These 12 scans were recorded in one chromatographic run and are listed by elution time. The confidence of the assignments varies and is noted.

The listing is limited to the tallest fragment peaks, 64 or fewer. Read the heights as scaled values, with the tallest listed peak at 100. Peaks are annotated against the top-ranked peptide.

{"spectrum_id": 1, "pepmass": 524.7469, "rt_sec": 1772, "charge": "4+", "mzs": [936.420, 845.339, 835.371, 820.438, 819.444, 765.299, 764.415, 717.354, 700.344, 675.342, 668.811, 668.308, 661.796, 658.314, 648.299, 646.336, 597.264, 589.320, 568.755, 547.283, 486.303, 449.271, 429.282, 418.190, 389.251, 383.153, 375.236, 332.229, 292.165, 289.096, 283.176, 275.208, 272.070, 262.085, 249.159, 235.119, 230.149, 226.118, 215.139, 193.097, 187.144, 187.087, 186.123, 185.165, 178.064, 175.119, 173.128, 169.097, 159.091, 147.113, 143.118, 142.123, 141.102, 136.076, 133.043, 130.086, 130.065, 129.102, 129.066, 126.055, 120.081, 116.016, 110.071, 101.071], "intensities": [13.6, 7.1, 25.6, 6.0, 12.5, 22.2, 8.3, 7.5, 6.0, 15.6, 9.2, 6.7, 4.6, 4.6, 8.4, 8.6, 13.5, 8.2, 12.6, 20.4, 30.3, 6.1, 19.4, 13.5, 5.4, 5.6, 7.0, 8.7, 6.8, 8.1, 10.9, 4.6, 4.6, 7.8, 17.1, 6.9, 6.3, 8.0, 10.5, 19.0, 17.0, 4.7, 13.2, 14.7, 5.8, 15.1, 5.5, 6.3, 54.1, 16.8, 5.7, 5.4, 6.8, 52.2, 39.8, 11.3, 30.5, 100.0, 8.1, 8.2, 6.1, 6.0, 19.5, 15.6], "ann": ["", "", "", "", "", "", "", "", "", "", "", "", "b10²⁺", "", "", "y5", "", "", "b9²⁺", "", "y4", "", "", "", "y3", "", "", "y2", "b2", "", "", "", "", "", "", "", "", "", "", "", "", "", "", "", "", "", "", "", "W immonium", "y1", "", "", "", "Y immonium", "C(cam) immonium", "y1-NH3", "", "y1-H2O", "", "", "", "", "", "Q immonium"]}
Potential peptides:
1) YKKPEC(cam)QSDWQC(cam)PGK(cam)K	0.30
2) YKK(cam)PEC(cam)QSDWQC(cam)PGKK	0.20
3) YKKPE(cam)C(cam)QSDWQC(cam)PGKK	0.10
The peaks do not settle the modification site.

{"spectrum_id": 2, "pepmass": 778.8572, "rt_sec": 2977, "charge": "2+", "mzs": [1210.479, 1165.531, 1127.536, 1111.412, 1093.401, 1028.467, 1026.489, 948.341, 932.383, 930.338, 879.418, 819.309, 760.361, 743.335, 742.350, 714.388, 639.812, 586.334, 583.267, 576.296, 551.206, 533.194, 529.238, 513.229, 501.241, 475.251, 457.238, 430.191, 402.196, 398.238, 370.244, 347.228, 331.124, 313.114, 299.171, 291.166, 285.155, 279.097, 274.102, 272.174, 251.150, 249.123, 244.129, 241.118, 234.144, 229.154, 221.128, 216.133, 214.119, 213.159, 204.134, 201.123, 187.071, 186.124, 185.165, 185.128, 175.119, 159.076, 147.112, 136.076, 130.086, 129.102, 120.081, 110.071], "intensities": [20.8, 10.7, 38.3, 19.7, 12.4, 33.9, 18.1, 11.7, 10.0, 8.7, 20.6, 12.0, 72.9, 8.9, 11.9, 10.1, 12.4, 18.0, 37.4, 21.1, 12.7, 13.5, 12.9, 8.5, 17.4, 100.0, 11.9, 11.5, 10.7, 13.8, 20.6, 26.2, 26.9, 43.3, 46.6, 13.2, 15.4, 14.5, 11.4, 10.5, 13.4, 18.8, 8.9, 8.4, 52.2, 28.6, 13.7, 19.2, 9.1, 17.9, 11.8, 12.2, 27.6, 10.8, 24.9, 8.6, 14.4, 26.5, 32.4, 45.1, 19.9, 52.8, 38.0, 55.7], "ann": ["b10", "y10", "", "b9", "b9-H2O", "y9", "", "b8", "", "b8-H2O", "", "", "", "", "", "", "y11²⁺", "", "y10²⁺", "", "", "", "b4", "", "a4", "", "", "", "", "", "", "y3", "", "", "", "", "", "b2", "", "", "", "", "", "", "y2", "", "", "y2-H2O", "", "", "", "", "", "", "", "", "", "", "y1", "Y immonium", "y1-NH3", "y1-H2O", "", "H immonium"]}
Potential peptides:
1) YDLHGDC(cam)SYVLSK	0.99

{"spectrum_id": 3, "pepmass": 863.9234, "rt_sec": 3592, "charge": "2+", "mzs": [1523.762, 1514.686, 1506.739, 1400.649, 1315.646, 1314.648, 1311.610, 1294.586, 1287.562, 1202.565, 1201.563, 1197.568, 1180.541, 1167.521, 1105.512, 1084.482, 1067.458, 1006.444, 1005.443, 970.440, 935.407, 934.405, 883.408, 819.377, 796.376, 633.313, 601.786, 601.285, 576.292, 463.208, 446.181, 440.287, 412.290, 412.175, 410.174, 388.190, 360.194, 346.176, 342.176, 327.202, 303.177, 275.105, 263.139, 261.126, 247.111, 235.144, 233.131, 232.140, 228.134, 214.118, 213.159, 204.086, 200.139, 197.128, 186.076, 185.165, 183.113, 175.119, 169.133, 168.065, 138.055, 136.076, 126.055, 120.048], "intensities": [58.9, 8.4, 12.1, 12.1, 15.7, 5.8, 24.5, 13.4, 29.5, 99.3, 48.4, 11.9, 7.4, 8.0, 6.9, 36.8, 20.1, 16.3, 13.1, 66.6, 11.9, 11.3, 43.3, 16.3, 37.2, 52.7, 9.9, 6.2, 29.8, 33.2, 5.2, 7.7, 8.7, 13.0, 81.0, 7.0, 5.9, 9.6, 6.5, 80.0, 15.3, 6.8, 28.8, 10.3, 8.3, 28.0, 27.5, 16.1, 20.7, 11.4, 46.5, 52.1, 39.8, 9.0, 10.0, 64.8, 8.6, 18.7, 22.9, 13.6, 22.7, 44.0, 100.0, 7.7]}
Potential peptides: no peptide assigned

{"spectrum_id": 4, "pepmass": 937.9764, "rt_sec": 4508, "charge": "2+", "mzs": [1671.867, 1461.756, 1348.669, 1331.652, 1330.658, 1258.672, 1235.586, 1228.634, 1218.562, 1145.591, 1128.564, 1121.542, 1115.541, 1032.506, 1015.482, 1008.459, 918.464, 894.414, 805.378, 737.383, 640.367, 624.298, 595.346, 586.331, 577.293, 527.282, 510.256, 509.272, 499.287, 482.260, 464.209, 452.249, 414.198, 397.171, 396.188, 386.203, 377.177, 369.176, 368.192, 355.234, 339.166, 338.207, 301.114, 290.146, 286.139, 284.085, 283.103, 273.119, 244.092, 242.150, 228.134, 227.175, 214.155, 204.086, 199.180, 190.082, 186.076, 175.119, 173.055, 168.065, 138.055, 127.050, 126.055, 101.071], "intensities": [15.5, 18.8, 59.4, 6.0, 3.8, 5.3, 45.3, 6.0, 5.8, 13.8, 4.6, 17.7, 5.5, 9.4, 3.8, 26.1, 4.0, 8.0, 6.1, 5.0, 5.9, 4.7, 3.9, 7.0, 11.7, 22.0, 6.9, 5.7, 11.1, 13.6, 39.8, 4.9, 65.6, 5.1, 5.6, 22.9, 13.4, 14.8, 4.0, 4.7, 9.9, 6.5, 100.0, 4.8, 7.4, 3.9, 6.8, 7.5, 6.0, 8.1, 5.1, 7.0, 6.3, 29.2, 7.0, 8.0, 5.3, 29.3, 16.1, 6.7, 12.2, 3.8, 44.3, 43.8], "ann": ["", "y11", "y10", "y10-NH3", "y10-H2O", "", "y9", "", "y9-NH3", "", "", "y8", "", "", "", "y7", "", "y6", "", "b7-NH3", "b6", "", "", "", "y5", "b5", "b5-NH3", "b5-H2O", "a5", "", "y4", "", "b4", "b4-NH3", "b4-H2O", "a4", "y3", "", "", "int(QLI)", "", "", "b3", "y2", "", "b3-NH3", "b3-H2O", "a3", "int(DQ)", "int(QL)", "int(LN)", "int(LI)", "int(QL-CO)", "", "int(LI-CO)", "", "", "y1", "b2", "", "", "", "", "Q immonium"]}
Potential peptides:
1) GDQLILNLNN(hexnac)ISSDR	0.85

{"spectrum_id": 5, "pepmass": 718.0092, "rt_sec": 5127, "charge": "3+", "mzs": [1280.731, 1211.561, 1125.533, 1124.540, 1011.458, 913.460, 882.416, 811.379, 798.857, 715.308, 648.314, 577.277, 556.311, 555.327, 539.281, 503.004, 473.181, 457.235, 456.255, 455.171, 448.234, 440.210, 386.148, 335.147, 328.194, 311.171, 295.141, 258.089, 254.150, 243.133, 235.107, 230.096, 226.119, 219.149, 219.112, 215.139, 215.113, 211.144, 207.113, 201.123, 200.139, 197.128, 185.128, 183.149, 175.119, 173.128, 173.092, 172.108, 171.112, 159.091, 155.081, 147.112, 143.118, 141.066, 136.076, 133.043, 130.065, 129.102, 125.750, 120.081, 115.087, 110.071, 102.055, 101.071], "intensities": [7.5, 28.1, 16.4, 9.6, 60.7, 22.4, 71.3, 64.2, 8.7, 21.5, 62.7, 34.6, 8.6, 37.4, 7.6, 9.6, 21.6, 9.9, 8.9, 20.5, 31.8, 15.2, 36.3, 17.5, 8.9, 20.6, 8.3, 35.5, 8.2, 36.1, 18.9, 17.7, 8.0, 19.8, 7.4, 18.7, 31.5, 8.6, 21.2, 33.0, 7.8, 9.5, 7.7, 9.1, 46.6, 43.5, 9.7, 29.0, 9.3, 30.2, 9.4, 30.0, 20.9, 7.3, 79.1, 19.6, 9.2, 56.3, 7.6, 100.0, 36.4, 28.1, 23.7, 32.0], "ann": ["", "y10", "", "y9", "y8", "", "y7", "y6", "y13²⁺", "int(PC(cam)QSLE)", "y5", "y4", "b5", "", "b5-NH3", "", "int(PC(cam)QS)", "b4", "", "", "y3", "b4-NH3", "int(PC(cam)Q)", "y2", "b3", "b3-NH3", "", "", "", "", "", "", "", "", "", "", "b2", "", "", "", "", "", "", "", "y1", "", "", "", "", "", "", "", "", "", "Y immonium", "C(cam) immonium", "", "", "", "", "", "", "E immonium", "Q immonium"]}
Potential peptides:
1) GR(cit)LEVPC(cam)QSLEAYAELC(cam)R	0.90

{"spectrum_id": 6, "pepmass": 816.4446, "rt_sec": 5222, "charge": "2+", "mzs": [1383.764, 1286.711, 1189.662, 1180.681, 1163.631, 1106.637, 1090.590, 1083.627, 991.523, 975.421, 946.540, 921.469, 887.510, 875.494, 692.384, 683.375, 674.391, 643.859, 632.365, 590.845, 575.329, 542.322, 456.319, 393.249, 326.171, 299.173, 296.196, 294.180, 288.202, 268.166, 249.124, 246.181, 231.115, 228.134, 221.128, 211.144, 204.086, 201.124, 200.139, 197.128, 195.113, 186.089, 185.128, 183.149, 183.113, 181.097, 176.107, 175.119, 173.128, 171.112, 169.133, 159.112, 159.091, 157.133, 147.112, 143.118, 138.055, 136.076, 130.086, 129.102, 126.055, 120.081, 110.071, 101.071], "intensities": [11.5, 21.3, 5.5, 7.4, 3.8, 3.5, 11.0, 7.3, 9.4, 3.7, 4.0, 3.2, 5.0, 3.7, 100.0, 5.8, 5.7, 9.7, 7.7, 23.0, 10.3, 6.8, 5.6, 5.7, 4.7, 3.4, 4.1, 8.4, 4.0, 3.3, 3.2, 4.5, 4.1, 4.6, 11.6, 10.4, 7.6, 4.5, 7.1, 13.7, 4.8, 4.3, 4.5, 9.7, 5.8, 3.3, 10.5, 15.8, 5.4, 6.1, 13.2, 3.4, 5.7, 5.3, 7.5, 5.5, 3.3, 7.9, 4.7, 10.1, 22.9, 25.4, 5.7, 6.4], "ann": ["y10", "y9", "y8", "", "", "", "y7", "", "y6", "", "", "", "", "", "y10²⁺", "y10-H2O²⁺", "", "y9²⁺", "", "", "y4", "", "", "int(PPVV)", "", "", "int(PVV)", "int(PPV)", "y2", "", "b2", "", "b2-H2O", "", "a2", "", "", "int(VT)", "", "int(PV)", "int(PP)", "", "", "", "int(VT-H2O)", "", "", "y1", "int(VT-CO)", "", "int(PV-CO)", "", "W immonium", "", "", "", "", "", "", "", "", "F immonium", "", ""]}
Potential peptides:
1) FTPPVVN(hexnac)VTWLR	0.90

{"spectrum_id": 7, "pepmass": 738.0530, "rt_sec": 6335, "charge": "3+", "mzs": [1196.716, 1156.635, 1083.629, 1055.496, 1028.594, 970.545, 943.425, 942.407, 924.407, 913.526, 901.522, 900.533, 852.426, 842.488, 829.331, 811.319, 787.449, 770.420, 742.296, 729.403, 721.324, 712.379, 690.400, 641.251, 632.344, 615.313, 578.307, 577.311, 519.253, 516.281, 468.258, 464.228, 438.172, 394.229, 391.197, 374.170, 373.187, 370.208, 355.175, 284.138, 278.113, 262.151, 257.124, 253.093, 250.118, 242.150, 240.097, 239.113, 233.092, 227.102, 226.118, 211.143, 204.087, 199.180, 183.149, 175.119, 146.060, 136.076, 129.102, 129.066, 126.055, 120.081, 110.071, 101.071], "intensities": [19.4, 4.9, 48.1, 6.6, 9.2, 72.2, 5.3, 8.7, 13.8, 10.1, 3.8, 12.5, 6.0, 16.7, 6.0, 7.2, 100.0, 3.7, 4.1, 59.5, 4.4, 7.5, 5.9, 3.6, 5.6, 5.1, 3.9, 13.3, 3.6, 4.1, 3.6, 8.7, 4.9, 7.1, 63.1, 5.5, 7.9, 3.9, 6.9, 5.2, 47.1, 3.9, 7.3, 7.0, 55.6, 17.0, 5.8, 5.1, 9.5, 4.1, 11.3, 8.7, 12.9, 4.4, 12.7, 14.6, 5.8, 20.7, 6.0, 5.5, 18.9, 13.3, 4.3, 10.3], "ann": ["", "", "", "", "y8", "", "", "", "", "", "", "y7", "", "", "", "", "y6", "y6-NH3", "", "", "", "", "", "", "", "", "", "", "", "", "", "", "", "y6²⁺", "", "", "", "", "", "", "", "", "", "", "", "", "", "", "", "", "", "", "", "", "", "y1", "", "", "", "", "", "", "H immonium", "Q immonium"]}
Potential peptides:
1) MSHSSVTREAPQLLSQRQR as its M+1 isotope	0.55

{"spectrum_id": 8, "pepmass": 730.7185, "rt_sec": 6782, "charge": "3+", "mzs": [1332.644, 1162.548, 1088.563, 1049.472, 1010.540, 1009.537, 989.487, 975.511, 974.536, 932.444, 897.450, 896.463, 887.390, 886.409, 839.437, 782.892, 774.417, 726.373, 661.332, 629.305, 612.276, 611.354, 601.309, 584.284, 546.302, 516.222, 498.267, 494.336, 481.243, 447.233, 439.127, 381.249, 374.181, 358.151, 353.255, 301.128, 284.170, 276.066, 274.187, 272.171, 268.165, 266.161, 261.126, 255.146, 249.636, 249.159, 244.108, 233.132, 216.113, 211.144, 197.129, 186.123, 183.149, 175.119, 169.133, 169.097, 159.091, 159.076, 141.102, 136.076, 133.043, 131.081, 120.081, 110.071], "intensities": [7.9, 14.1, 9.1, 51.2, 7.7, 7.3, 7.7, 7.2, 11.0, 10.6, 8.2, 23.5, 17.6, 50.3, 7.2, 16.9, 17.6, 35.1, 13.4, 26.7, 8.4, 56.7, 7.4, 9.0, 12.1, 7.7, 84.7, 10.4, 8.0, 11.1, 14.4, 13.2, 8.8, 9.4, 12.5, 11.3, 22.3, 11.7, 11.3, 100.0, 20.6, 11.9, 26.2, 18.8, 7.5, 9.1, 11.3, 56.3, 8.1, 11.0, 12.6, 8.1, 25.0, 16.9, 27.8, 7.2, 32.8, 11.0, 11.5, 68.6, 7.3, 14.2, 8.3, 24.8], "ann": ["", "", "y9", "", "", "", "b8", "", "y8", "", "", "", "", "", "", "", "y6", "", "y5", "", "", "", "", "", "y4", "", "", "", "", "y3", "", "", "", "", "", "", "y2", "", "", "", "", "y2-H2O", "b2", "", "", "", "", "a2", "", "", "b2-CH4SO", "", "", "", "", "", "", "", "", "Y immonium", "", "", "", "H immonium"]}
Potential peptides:
1) M(ox)LTELEK(cam)ALNSIIDVYHK	0.30
2) M(ox)LTE(cam)LEKALNSIIDVYHK	0.20
3) M(ox)LTELE(cam)KALNSIIDVYHK	0.20
The peaks do not settle the modification site.

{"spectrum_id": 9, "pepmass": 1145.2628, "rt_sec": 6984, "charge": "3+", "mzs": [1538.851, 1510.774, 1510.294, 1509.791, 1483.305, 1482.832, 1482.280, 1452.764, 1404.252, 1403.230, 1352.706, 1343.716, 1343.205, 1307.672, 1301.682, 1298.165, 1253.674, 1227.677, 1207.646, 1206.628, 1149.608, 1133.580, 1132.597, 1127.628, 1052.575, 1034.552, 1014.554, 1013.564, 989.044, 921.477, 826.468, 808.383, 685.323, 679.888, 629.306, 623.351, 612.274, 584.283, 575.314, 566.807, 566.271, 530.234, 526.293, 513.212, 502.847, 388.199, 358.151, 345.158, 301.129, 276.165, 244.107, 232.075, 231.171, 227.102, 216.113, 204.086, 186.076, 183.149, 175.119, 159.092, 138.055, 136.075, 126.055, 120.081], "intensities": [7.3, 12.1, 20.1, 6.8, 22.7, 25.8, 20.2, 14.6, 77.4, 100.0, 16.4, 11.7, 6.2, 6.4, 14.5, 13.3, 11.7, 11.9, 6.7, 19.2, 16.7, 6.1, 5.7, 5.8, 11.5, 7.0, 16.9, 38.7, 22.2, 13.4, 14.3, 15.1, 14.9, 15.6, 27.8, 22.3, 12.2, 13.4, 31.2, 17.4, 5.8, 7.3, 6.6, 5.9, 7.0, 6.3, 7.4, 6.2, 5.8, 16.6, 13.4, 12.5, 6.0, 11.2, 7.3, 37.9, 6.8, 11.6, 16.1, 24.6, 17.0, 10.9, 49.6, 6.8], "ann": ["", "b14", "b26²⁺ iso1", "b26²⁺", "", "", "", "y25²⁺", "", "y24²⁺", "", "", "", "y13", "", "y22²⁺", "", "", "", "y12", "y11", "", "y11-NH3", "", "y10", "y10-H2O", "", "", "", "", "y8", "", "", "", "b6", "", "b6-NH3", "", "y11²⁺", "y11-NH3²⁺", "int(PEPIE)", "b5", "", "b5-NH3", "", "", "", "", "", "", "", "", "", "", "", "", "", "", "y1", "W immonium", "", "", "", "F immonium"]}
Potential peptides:
1) TAGWNVPIGTLRPFLN(hexnac)WTGPPEPIEAAVAR	0.20
2) TAGWNVPIGTLRPFLNWT(hexnac)GPPEPIEAAVAR	0.10
The peaks do not settle the modification site.

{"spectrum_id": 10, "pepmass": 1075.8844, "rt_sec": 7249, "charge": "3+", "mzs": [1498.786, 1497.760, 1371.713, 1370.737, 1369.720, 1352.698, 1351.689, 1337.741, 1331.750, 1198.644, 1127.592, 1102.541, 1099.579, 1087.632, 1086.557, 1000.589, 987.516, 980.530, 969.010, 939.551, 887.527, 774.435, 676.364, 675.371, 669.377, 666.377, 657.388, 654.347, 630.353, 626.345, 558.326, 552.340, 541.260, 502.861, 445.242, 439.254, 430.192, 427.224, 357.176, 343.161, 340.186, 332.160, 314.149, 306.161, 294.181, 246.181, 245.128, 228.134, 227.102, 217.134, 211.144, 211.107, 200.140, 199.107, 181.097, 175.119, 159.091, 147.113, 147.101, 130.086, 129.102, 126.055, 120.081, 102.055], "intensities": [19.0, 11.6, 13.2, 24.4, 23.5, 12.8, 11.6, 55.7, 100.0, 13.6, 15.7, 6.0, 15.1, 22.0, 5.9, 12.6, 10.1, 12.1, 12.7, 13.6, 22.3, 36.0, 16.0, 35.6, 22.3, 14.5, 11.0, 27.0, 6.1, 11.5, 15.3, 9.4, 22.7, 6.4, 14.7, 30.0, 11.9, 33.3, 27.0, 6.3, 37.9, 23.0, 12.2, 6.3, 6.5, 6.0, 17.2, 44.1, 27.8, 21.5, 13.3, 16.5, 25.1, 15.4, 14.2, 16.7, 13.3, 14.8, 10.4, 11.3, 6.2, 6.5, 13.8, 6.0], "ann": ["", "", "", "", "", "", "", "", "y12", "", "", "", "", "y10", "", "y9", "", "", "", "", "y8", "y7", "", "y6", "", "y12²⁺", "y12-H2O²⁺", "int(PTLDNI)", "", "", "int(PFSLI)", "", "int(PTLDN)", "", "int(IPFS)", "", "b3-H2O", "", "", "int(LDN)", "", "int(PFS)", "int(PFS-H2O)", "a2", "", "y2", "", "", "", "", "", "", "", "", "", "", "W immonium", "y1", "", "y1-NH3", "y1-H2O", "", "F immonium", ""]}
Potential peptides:
1) WFNNSAASLTM(ox)PTLDNIPFSLIVSQDVVK as its M+2 isotope	0.80
2) W(ox)FNNSAASLTMPTLDNIPFSLIVSQDVVK as its M+2 isotope	0.05
The peaks do not settle the modification site.

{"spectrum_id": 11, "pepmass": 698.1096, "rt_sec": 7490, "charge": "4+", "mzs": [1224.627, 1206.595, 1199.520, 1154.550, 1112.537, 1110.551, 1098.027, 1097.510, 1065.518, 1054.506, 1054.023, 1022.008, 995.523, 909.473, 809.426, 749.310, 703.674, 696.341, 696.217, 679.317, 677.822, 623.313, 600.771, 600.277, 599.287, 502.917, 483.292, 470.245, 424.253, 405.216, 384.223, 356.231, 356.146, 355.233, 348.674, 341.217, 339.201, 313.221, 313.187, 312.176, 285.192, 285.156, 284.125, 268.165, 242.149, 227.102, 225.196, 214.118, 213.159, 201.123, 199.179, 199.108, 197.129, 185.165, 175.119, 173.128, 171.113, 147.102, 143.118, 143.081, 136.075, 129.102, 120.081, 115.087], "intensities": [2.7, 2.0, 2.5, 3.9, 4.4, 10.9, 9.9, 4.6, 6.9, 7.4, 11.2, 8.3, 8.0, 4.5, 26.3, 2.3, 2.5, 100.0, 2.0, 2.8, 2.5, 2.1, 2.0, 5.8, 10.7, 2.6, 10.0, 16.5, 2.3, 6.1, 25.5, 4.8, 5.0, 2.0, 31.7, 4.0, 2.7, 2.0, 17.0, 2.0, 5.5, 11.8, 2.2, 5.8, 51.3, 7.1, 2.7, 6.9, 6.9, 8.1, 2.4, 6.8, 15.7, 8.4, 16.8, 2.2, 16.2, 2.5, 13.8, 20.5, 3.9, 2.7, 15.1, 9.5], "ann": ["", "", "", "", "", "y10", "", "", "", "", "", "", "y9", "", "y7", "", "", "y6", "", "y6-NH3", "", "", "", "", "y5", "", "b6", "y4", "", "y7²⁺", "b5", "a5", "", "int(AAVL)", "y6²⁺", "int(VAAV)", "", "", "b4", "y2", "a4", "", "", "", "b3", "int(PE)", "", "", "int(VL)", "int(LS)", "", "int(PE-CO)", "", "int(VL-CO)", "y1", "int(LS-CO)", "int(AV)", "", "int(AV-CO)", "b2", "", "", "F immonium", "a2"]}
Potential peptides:
1) AAVAAVLSPEEFM(ox)VLLDSVLPESAHR and a sodium ion in place of a proton (+21.982 Da), position not fixed by the fragments	0.90

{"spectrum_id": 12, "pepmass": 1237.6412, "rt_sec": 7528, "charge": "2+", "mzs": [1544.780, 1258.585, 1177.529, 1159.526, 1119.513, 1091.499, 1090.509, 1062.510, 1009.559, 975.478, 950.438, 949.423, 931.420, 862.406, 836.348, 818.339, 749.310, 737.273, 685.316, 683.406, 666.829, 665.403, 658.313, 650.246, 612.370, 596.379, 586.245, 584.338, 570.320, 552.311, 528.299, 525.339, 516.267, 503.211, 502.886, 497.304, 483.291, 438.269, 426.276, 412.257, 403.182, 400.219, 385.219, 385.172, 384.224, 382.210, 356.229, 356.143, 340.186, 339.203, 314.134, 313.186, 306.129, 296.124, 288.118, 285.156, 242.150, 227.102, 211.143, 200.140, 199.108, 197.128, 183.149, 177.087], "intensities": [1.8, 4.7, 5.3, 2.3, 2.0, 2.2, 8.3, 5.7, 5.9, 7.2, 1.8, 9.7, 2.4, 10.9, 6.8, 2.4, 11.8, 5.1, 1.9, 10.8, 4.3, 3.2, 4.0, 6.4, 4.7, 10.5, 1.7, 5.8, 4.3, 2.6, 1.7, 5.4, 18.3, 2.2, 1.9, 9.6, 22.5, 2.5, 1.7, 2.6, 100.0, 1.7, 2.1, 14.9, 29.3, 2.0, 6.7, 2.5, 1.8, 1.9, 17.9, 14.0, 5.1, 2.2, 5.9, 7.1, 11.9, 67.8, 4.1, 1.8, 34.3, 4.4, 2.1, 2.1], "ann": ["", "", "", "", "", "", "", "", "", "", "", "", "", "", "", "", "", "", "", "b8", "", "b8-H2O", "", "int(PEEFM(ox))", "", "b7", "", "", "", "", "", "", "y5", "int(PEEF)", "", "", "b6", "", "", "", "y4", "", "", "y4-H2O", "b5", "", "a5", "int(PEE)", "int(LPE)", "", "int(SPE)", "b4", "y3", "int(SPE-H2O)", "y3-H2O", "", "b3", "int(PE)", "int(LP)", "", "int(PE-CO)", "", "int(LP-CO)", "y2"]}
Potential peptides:
1) AAVAAVLSPEEFM(ox)VLLDSVLPESA	0.90

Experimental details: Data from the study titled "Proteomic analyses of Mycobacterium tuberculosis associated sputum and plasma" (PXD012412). Species in the dataset: Mycobacterium tuberculosis and Homo sapiens. Proteomic survey of sputum and blood plasma from people with active tuberculosis, latent tuberculosis and healthy individuals, aiming to find biomarkers that distinguish infection outcomes. Sample details: extract: FASP tryptic digest. Protease: trypsin. Note that the data were acquired on Q Exactive with HCD fragmentation.